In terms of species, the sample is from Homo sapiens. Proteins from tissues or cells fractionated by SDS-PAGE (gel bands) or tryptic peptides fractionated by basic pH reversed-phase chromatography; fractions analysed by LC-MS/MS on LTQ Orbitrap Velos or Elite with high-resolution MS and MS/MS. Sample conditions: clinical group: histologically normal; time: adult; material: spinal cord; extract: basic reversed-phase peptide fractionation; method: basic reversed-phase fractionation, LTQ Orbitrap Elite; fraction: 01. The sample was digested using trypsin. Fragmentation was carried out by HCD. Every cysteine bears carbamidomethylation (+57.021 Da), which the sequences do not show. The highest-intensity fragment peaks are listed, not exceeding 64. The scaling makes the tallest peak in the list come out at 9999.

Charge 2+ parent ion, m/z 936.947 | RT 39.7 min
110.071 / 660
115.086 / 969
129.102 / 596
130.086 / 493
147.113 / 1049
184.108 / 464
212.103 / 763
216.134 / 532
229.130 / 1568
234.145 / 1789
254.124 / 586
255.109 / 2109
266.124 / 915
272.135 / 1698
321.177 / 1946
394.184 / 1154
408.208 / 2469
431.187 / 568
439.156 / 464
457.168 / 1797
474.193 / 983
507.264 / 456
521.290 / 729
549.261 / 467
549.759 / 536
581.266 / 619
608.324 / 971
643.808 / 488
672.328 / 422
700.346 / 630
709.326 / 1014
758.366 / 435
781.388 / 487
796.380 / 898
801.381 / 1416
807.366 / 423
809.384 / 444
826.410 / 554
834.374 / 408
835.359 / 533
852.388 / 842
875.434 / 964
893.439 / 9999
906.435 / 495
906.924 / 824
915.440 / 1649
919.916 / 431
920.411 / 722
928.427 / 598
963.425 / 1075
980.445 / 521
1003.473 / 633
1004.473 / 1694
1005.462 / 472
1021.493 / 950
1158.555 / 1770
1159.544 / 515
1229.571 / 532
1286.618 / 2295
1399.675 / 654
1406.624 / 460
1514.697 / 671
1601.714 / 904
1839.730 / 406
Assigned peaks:
147.113 → y1
234.145 → y2
321.177 → y3
408.208 → y4
521.290 → y5
608.324 → y6
796.380 → y8
893.439 → y9
1021.493 → y10
1158.555 → y11
1229.571 → y12
1286.618 → y13
643.808 → y13++
1399.675 → y14
700.346 → y14++
801.381 → y16++
272.135 → b2
474.193 → b4
852.388 → b8
980.445 → b9
129.102 → y1-H2O
130.086 → y1-NH3
216.134 → y2-H2O
875.434 → y9-H2O
1003.473 → y10-H2O
1004.473 → y10-NH3
254.124 → b2-H2O
255.109 → b2-NH3
457.168 → b4-NH3
834.374 → b8-H2O
835.359 → b8-NH3
963.425 → b9-NH3
928.427 → p-NH3++
266.124 → HQ internal
394.184 → GAHQ internal
110.071 → immonium H
Putative IDs:
#1 N[Deamidated]RSDIGAHQPGMSLSSSK, probability 55%
#2 NR[Deamidated]SDIGAHQPGMSLSSSK, probability 45%
Species: Homo sapiens; Precursor neutral mass: 1871.879 Da